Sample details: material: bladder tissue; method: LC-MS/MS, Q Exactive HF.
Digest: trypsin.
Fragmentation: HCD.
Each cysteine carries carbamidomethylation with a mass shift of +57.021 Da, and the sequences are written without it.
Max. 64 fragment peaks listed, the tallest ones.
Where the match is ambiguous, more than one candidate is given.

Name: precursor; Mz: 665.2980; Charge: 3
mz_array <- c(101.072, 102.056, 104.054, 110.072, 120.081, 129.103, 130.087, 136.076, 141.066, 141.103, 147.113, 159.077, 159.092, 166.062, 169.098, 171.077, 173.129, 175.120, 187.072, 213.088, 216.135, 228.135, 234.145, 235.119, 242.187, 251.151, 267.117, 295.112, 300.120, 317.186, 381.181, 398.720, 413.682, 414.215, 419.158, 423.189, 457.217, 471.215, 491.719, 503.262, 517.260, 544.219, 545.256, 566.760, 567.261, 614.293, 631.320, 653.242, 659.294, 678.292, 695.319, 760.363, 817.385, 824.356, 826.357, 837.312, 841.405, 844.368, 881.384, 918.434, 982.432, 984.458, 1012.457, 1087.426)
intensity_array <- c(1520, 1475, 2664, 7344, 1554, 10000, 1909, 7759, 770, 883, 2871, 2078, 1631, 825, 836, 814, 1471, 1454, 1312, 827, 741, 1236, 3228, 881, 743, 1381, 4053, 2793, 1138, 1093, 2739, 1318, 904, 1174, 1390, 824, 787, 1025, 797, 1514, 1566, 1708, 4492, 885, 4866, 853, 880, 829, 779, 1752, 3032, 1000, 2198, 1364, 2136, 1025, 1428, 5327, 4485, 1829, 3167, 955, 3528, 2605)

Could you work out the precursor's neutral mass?
(m/z − 1.00728) × 3 = 1992.872 Da.

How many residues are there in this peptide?
Number of residues: 17.

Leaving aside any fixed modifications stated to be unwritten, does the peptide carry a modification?
The answer is yes: oxidation on M15.

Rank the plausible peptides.
#1 MYIHPDSPATGEQWM(+15.99)SK (confident)

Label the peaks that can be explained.
147.113 is y1, 234.145 is y2, 381.181 is y3, 567.261 is y4, 695.319 is y5, 824.356 is y6, 881.384 is y7, 982.432 is y8, 491.719 is y8++, 295.112 is b2, 545.256 is b4, 844.368 is b7, 471.215 is b8++, 1012.457 is b9, 129.103 is y1-H2O, 130.087 is y1-NH3, 216.135 is y2-H2O, 503.262 is y4-CH4SO, 631.320 is y5-CH4SO, 678.292 is y5-NH3, 760.363 is y6-CH4SO, 817.385 is y7-CH4SO, 918.434 is y8-CH4SO, 566.760 is y10-H2O++, 826.357 is b7-H2O, 413.682 is b7-H2O++, 267.117 is a2, 517.260 is a4, 984.458 is a9, 659.294 is p-H2O+++, 141.066 is int TG-H2O, 141.103 is int PA-CO, 159.077 is int TG, 169.098 is int PA, 187.072 is int GE, 213.088 is int PD, 235.119 is int HP, 251.151 is int IH, 300.120 is int PDS, 414.215 is int YIH, 101.072 is imm Q, 102.056 is imm E, 104.054 is imm M, 110.072 is imm H, 136.076 is imm Y, 159.092 is imm W

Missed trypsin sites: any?
It has none.

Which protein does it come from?
T-box transcription factor TBX3 (TBX3, O15119), residues 184 to 200.

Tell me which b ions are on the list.
b2, b4, b7, b8 and b9.